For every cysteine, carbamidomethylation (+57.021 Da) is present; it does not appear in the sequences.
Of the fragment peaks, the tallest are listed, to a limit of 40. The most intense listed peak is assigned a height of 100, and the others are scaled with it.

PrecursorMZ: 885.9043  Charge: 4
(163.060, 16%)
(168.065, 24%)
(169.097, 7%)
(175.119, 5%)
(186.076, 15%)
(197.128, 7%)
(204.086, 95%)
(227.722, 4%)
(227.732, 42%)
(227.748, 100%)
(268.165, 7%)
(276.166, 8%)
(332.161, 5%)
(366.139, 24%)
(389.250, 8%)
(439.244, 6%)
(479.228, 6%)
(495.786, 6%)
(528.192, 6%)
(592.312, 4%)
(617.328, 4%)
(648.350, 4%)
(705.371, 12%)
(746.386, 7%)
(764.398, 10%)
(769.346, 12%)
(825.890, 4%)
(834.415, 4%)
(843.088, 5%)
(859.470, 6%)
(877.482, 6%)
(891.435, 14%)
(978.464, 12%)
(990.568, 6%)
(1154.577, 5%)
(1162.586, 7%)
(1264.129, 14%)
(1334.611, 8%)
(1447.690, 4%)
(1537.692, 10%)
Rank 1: ITAPAYFILGGN[+1216.4229]QSGEGCVITR
Estimated confidence: very likely, 90%
Formula: C148H238N30O67S
Calculated monoisotopic mass: 3539.5859 Da
Share of listed intensity explained: 63%
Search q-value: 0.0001
Measured neutral mass: 3539.588 Da
Residues the ladder does not order: I1-Y6, G10-Q13, C18-V19
Explained peaks:
168.065 HexNAc-2H2O oxonium
169.097 AP internal
175.119 y1
186.076 HexNAc-H2O oxonium
197.128 b2-H2O
204.086 HexNAc oxonium
268.165 b3-H2O
276.166 y2
332.161 PAY internal
366.139 HexHexNAc oxonium
389.250 y3
479.228 PAYF internal
528.192 Hex2HexNAc oxonium
592.312 PAYFI internal
617.328 b6
648.350 y5
705.371 y6
746.386 b7-H2O
764.398 b7
834.415 y7
843.088 Y1^3
859.470 b8-H2O
877.482 b8
891.435 y8
978.464 y9
990.568 b9
1162.586 Y0^2
1264.129 Y1^2
1334.611 y13
1447.690 y14

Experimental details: Cleaved with trypsin. Fragment ions were generated by HCD.